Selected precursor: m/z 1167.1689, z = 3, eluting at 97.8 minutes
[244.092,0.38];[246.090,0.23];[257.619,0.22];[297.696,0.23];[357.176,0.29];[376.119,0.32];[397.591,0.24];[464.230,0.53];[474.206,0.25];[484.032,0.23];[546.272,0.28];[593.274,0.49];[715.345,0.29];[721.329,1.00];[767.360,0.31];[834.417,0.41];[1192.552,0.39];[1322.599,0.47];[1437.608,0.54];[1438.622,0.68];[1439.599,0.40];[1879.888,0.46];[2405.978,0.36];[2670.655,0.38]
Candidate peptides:
  MNIDQIEDLQDQMEDMLDMNNEIQEAMSR [high]
Formula: C139H227N39O56S5; Calculated mass: 3498.4717 Da; Share of listed intensity explained: 67%; Bonds covered: 9 of 28; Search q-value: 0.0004; Residues the ladder does not order: M1-N2, I3-D4, Q5-I6, E7-L17, M19-E22, A26-R29
Peak labels:
* 721.329 = y_6+
* 1438.622 = y_12+ isotope
* 1437.608 = y_12+
* 464.230 = y_4+
* 593.274 = y_5+
* 1322.599 = y_11+
* 834.417 = y_7+
* 244.092 = DQ internal
* 2405.978 = b_20-NH3+
* 376.119 = MED internal
* 715.345 = b_6+
* 357.176 = IDQ internal
* 474.206 = b_4+
* 246.090 = b_2+

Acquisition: enzyme=trypsin. Fragmentation was carried out by HCD.